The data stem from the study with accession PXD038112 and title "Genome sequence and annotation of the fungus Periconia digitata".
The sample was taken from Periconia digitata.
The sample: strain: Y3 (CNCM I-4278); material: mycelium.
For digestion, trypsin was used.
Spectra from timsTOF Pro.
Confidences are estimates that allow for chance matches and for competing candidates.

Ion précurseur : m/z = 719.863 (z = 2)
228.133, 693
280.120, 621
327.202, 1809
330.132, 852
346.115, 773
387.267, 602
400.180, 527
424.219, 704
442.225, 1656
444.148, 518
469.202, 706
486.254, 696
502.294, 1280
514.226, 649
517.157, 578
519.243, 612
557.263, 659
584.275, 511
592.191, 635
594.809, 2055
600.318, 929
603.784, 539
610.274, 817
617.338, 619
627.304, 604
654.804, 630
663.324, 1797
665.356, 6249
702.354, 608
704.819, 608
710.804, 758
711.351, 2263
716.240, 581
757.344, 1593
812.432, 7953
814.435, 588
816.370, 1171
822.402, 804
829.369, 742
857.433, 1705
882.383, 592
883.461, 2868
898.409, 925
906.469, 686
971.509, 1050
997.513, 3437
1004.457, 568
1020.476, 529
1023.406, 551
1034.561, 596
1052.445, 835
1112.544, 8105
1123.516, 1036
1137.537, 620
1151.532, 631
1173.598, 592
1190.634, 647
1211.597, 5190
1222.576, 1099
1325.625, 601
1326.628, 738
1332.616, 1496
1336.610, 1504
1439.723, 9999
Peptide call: INVDNAFYDIVR (99%)
PTMs: none; Chemical formula: C65H99N17O20; Calculated mass: 1437.7252 Da; Explained intensity: 54%; Cleavages seen: 9 of 11; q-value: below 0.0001; Measured neutral mass: 1437.711 Da; Stretches of unproven order: I10-R12
Peak labels:
228.13	b(2)+
327.20	b(3)+
387.27	y(3)+
400.18	VDNA internal
424.22	b(4)-H2O+
442.23	b(4)+
502.29	y(4)+
610.27	b(6)-NH3+
627.30	b(6)+
654.80	y(11)-NH3++
663.32	y(11)++
665.36	y(5)+
711.35	parent-NH3++
757.34	b(7)-NH3+
812.43	y(6)+
883.46	y(7)+
997.51	y(8)+
1052.45	b(9)+
1112.54	y(9)+
1211.60	y(10)+
1325.63	y(11)+
1326.63	y(11)+ M+1